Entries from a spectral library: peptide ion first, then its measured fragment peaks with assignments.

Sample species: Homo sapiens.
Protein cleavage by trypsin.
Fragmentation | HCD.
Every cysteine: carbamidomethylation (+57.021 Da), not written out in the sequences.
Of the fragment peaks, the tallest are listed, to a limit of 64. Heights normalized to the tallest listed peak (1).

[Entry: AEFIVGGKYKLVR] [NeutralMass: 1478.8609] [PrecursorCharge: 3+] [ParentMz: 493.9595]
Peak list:
110.0715;0.027
120.0808;0.509 = immonium F
122.0811;0.027
129.1021;0.281 = int VG-CO
155.0812;0.252
157.0970;0.060 = int VG
157.1331;0.233
158.0917;0.027 = y1-NH3
173.0917;0.503 = a2
173.1059;0.023
175.1185;0.307 = y1
185.1279;0.072
185.1647;0.203 = int IV-CO
186.1236;0.080 = int GK
187.1077;0.091
187.1436;0.267
199.1797;0.025
201.0866;0.435 = b2
213.1590;0.089 = int IV
215.1385;0.059
229.1180;0.037
231.1111;0.028
233.1645;0.501 = int FI-CO
243.1451;0.028 = int GGK
249.1225;0.023
253.0926;0.024
261.1592;0.228 = int FI
274.1868;0.037 = y2
303.1326;0.031
348.1542;0.163 = b3
387.2715;0.141 = y3
419.1849;0.022
420.2184;0.201
432.2749;0.121 = y7^2
446.2712;0.087
459.2328;0.026
460.7866;0.456 = y8^2
477.2403;1.000
501.8129;0.025
510.3207;0.939 = y9^2
515.3645;0.183 = y4
566.8629;0.235 = y10^2
575.3151;0.131
576.3082;0.325
582.2526;0.127
640.3953;0.288 = y11^2
656.3950;0.108
678.4276;0.423 = y5
689.3947;0.077
690.3381;0.194
694.3470;0.067
695.3392;0.152
704.9052;0.027
771.4296;0.074
776.3902;0.026
793.4095;0.071
794.4050;0.211
803.4191;0.163
863.5480;0.095 = y7
899.4204;0.029
906.4952;0.035
907.4967;0.076
920.5640;0.421 = y8
1019.6357;0.237 = y9
//
Confidence: confident